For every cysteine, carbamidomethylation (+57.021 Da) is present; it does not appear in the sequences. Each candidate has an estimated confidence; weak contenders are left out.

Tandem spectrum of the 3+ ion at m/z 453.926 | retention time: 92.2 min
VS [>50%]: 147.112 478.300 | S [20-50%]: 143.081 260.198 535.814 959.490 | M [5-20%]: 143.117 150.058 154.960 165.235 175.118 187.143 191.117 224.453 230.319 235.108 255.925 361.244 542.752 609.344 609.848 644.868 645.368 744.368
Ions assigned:
m/z 147.112: y1 +K
m/z 260.198: y2 +L
m/z 361.244: y3 +T
m/z 478.300: y8++
m/z 535.814: y9++ +D
m/z 609.344: y10++ +F
m/z 644.868: y11++ +A
m/z 143.081: b2 +AA
m/z 609.848: y10++ M+1
m/z 645.368: y11++ M+1
Likeliest peptide: AAFDVRPEITLK (prob. 99%)
Modifications: none; Elemental formula: C62H102N16O18; Explained intensity: 69%; Backbone bonds with an ion: 7 of 11; Specificity: one end was not made by the enzyme

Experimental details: Digestion enzyme: trypsin. Fragment ions were generated by HCD.